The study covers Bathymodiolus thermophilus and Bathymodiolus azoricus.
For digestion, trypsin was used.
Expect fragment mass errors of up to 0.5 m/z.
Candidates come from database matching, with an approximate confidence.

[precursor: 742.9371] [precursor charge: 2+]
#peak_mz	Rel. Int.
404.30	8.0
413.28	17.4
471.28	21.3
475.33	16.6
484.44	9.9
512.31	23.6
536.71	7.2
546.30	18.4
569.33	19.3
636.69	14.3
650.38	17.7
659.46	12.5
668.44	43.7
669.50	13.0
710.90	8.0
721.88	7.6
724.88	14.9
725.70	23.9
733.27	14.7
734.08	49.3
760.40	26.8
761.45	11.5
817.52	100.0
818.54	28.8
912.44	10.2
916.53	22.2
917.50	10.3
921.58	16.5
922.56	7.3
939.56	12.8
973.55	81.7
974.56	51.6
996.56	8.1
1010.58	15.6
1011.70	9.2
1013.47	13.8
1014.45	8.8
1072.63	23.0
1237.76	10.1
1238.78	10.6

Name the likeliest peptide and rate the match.
LVAEVGVGTIAAGVTK
Confidence: very strong

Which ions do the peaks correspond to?
y4 = 404.30, y5 +A = 475.33, y6 +A = 546.30, y7 +I = 659.46, y8 +T = 760.40, y9 +G = 817.52, y10 +V = 916.53, y11 +G = 973.55, y12 +V = 1072.63, y12++ = 536.71, b4 = 413.28, b5 +V = 512.31, b6 +G = 569.33, b7 +V = 668.44, b10 +GTI = 939.56, b11 +A = 1010.58, b14 +AGV = 1237.76, b7-H2O = 650.38, b10-H2O = 921.58, precursor-H2O++ = 734.08, b7 13C = 669.50, y8 13C = 761.45, y9 13C = 818.54, y10 13C = 917.50, y11 13C = 974.56, b11 13C = 1011.70